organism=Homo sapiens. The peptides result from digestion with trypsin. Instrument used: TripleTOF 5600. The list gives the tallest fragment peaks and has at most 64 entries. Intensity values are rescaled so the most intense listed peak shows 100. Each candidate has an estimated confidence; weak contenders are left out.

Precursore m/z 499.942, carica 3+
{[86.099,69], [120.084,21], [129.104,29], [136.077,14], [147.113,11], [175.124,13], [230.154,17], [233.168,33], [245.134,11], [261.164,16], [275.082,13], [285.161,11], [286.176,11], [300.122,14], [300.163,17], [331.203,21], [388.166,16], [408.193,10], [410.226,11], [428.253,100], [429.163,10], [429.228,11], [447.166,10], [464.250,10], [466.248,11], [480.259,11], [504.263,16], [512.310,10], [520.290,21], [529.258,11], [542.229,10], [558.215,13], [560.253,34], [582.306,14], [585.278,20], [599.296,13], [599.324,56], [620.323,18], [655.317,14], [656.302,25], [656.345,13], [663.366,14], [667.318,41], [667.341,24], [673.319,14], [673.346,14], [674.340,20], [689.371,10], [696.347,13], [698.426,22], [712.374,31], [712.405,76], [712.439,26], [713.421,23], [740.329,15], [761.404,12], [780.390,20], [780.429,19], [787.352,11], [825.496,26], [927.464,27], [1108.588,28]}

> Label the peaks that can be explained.
mz,ion
147.113,y1
331.203,y3
428.253,y4
599.324,y6
300.163,y6++
712.405,y7
825.496,y8
663.366,y12++
286.176,b3
560.253,b5
673.346,b6
129.104,y1-H2O
542.229,b5-H2O
655.317,b6-H2O
656.302,b6-NH3
388.166,IC[+57.0215]N internal
86.099,Imm-L/I

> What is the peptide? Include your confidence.
1) TAIC[+57.0215]NLILGNPPSK - high

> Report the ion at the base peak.
The identity of the m/z 428.253 peak is y4: the last 4 residues (PPSK), charge 1+.

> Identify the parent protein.
RNA-binding protein PNO1 (PNO1, Q9NRX1), residues 223 to 236.

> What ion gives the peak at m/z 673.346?
Ion b6 is the peak at m/z 673.346: the first 6 residues (TAICNL), charge 1+.

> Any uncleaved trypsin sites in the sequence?
No, none.